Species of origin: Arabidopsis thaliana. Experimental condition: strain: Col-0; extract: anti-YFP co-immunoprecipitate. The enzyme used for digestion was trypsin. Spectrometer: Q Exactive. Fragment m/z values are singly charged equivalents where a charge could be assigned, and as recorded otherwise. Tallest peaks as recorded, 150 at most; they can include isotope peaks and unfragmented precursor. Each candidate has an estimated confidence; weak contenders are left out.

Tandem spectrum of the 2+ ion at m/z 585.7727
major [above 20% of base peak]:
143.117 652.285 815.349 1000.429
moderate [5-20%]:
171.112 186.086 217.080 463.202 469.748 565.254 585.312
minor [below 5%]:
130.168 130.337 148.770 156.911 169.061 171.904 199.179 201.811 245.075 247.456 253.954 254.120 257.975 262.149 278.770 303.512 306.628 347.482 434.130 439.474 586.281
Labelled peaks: 1000.429 -> y9 | 815.349 -> y7 | 652.285 -> y6 | 143.117 -> a2 | 171.112 -> b2 | 186.086 -> int. GQ | 463.202 -> y8-H2O++ | 217.080 -> int. SE | 565.254 -> y5 | 262.149 -> y2
Likeliest peptide: AVGQYSSSESR (firm)
Intensity explained: 77%; Cleavages seen: 5 of 10; Residues whose order the peaks leave open: A1-V2, G3-Q4, S7-E9, S10-R11